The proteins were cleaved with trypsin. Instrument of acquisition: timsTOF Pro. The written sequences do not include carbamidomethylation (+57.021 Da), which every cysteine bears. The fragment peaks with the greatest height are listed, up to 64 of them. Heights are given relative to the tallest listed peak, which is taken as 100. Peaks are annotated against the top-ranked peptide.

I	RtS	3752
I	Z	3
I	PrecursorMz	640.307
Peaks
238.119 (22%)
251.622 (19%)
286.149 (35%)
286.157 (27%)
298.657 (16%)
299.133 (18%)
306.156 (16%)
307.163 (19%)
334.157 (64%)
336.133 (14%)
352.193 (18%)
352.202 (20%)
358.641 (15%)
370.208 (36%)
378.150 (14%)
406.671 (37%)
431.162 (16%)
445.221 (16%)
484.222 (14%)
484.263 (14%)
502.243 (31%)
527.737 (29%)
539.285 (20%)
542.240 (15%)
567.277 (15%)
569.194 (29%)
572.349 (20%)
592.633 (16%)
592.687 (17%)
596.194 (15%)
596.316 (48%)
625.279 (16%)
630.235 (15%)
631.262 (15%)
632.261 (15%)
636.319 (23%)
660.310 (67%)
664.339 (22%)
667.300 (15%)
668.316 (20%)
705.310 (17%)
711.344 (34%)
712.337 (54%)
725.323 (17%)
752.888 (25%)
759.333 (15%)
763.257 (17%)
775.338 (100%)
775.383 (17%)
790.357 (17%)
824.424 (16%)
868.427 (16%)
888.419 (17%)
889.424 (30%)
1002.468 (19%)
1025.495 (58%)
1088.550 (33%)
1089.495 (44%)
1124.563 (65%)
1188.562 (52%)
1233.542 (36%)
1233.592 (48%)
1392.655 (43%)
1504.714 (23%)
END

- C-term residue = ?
  Lysine, written K.

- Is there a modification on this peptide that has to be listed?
  Reportable modification: yes; oxidation on M16.

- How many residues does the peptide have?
  18 residues in total.

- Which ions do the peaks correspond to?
  775.338 y7 | 660.310 y6 | 1124.563 y11-CH4SO | 1025.495 y10-CH4SO | 1188.562 y11 | 596.316 y6-CH4SO | 1089.495 y10 | 502.243 y4 | 636.319 y12-CH4SO 2+ | 668.316 y12 2+ | 1002.468 y9 | 251.622 y4 2+ | 299.133 b4 | 888.419 y8 | 824.424 y8-CH4SO

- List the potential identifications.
  GGPSVWFVSNIDGTHM[Oxidation]AK (99%)

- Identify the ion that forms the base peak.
  m/z 775.338 is assigned as y7, that is, the last 7 residues (DGTHMAK), charge 1+.

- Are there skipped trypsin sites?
  There are none.

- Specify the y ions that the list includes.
  y4, y6, y7, y8, y9, y10, y11 and y12.

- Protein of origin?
  Glucose-6-phosphate isomerase (LOC109101932, A0A8C2CIU9, Cyprinus carpio), residues 197 to 214 (not unique: other genes encoding it, 5).